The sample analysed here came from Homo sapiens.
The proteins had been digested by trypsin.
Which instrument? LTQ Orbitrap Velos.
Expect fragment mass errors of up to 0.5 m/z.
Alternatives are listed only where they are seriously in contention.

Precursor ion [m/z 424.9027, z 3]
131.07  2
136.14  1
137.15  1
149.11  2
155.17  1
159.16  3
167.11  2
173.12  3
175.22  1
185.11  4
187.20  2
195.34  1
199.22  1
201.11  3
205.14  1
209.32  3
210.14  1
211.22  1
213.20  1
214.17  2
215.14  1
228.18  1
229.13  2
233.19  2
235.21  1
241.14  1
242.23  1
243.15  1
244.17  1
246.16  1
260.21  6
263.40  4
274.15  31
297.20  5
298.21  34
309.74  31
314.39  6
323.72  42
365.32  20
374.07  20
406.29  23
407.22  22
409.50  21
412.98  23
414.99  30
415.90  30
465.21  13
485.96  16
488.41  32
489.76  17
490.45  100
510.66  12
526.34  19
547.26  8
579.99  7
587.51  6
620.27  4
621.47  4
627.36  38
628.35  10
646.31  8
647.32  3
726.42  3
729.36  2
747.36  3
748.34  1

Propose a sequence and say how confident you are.
HR(+10.01)NEVTVELR(+10.01)
ID confidence: very high, 99%

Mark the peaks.
- y_1 +R(+10.01), 185.11
- y_2 +L, 298.21
- y_4 +VE, 526.34
- y_5 +T, 627.36
- y_5++, 314.39
- y_6 +V, 726.42
- b_4, 547.26
- b_4++, 274.15
- b_5 +V, 646.31
- b_5++, 323.72
- b_6 +T, 747.36
- b_6++, 374.07
- b_8++ +VE, 488.41
- b_6-H2O, 729.36
- b_6-H2O++, 365.32
- b_5 isotope, 647.32
- b_6 isotope, 748.34

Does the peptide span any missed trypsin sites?
None.

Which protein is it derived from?
Importin subunit alpha-4 (KPNA3, O00505), residues 28 to 37.

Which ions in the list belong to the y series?
y1, y2, y4, y5 and y6.